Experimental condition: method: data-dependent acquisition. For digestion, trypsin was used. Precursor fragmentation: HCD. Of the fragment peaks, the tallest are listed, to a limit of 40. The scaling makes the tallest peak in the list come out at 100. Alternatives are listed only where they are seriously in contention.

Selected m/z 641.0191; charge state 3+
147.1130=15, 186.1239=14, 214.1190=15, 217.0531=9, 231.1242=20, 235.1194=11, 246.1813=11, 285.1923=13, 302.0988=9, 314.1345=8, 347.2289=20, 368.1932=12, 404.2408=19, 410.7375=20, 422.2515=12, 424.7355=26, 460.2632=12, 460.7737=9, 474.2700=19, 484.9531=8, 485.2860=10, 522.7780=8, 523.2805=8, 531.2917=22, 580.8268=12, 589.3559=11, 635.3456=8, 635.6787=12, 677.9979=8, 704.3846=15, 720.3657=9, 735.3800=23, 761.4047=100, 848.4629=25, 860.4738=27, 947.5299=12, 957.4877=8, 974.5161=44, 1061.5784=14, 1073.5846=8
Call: [Carbamidomethyl]-VKHPSEIVNVGDEITVK, probability 0.45; else VK[Carbamidomethyl]HPSEIVNVGDEITVK, probability 0.20; else VKH[Carbamidomethyl]PSEIVNVGDEITVK, probability 0.10
The peaks do not settle the modification site.
Peak assignments, assuming the first: 147.1130 = y1 | 186.1239 = int. VN-28 | 214.1190 = int. VN | 235.1194 = int. HP | 246.1813 = y2 | 285.1923 = b2 | 302.0988 = int. GDE | 314.1345 = int. PSE | 347.2289 = y3 | 368.1932 = b6^2+ | 404.2408 = b3-18 | 422.2515 = b3 | 424.7355 = b7^2+ | 474.2700 = b8^2+ | 522.7780 = b9-17^2+ | 523.2805 = b9-17^2+ 13C | 531.2917 = b9^2+ | 580.8268 = b10^2+ | 589.3559 = y5 | 635.3456 = prec-17^3+ | 635.6787 = prec-17^3+ 13C | 704.3846 = y6 | 735.3800 = b6 | 761.4047 = y7 | 848.4629 = b7 | 860.4738 = y8 | 947.5299 = b8 | 957.4877 = y9-17 | 974.5161 = y9 | 1061.5784 = b9 | 1073.5846 = y10